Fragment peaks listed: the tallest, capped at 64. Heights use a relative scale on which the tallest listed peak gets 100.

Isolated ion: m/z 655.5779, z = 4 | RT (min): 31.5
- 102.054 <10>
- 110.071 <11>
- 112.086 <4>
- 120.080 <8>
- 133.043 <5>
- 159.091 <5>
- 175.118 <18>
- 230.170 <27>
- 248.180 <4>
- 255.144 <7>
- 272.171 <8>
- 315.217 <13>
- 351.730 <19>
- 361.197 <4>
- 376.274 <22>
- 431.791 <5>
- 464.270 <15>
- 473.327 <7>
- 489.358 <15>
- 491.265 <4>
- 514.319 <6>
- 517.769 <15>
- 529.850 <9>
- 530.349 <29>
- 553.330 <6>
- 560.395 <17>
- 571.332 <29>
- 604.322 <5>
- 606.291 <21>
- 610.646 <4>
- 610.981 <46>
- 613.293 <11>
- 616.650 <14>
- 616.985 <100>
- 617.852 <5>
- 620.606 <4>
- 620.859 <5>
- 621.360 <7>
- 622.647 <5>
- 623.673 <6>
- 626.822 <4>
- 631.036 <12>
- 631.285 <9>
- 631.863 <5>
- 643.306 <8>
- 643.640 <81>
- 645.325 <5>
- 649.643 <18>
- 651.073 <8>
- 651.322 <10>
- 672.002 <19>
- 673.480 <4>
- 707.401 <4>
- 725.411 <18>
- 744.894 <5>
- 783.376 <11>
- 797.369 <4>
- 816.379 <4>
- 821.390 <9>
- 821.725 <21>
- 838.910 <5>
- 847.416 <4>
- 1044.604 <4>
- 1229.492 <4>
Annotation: 230.17 intact tag; 606.29 b4; 672.00 y14+++; 175.12 y1; 464.27 y9+++; 315.22 y3++; 783.38 b16+++; 651.32 p-NH3++++; 102.05 E immonium; 272.17 y2; 651.07 p-H2O++++; 120.08 F immonium; 255.14 y2-NH3; 553.33 y7++; 133.04 C(cam) immonium; 617.85 y8++; 1229.49 b9; 112.09 R-NH3 immonium; 491.27 b3
ID: [TMT6plex]-SSSDC[Carbamidomethyl]SNFDREFLSEK[TMT6plex]PR
Probability correct: 90%
Theoretical neutral mass: 2618.2801 Da
Share of listed intensity explained: 24%
Bonds covered: 8 of 17
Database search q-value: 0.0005
Protein: Protein kinase C delta type (prkcdb, A0A8M9QDJ7)
Residues whose order the peaks leave open: S1-S3, C5-D9, F12-E15

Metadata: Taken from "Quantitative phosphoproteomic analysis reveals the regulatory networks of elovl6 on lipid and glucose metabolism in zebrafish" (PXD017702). organism=Danio rerio. Conditions of this sample: material: liver; extract: IMAC phosphopeptide enrichment; tmt mix: wild type and elovl6 knockout livers. Proteolytic enzyme: trypsin. Instrument: Q Exactive Plus (fragmentation by HCD).